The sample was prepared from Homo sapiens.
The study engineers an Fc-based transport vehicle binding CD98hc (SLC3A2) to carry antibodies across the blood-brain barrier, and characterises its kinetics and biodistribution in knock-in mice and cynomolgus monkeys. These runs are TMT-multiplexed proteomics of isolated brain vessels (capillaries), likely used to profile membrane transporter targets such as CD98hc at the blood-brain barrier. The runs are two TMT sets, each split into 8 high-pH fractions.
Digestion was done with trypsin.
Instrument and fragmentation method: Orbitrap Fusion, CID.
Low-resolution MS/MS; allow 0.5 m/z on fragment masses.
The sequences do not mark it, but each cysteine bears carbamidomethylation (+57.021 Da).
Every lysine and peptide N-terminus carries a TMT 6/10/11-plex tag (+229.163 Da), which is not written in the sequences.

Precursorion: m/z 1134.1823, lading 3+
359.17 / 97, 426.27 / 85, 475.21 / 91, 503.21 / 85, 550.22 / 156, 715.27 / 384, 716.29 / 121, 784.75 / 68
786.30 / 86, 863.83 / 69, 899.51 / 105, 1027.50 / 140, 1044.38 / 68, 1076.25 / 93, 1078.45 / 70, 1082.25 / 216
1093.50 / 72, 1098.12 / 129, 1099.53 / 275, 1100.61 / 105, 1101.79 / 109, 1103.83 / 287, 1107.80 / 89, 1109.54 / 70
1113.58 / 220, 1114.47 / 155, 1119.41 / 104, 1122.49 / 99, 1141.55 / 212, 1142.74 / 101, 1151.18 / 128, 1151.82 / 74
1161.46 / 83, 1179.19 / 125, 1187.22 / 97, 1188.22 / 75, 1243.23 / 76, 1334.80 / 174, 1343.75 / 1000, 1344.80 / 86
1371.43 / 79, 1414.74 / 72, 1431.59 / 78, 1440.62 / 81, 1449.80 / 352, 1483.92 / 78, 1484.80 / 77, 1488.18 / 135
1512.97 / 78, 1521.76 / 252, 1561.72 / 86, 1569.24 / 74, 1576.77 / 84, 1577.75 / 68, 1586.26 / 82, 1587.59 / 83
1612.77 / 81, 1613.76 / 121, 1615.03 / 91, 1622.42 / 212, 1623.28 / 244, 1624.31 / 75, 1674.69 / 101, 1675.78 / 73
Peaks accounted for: 359.17 b1, 426.27 y4, 475.21 a3, 503.21 b3, 550.22 y10++, 715.27 b5, 716.29 b5 isotope, 784.75 y14++, 786.30 b6, 863.83 y16++, 899.51 b7, 1027.50 b8, 1076.25 b28+++, 1082.25 y19++, 1099.53 y10, 1100.61 y10 isotope, 1113.58 a9, 1141.55 b9, 1142.74 b9 isotope, 1151.82 b19++, 1334.80 y24-H2O++, 1343.75 y24++, 1431.59 y13, 1440.62 y26-H2O++, 1449.80 y26++, 1488.18 b25++, 1521.76 y28++, 1561.72 b12, 1613.76 b28++, 1674.69 b13, 1675.78 b13 isotope
Best match: EGSPDALQNPCYIGTHGCDTNAACRPGPR (99%)
PTMs: only the fixed ones; Theoretical neutral mass: 3399.5346 Da; Explained intensity: 61%; Cleavages seen: 15 of 28; Protein match: Nidogen-1 (NID1, P14543); Residues: 662-690; Species: Homo sapiens; Stretches of unproven order: G2-S3, P4-D5, C11-Y12, G14-T15, G17-D19, T20-R25, P26-P28